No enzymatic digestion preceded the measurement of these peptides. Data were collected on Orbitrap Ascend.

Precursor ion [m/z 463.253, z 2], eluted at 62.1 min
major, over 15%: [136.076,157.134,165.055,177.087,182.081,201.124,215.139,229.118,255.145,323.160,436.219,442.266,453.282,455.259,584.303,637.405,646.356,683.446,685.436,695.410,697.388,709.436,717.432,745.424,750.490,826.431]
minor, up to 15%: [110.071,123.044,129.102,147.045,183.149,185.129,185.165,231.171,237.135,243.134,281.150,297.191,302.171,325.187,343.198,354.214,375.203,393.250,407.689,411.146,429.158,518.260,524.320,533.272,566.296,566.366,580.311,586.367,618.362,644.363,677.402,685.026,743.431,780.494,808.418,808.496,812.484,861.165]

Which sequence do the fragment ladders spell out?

Precursor: m/z 463.253; charge: 2+; neutral mass: 924.491 Da.

y ladder from the C-terminus, baseline water + proton = 19.018:
y2 255.145: +236.127 = possibly H + V (order not shown)
y3 354.214: +99.069 = V
y4 455.259: +101.045 = T
y5 584.303: +129.044 = E
y6 697.388: +113.085 = L/I
y7 826.431: +129.043 = E
Beyond the last y ion, up to the whole peptide (MH+): 99.07 = V

We read the b series from the N-terminus, starting from a proton (1.007):
b2 229.118: +228.111 = possibly D + L/I, or E + V, or M + P (order not shown)
b(n) 808.418: +579.300 = an open gap
Whole peptide (MH+, less water) minus the last b ion: 99.07 = V

b 808.418 plus y 255.145 differs from the neutral mass plus two protons by 137.06 = H

It matches VEIETVHV, which is 924.492 Da by calculation. Telling L from I takes more than these masses.

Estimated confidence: confident, 99%
Matched peaks:
110.071	Imm-H
201.124	a2
229.118	b2
237.135	y2-H2O
255.145	y2
354.214	y3
455.259	y4
566.296	y5-H2O
584.303	y5
697.388	y6
808.418	b7
826.431	y7
Looks chimeric with: KPANLLISA, charge 2, m/z 463.79; its peaks: y2 177.087, b3 297.191, b5 524.320, b6 637.405, b7 750.490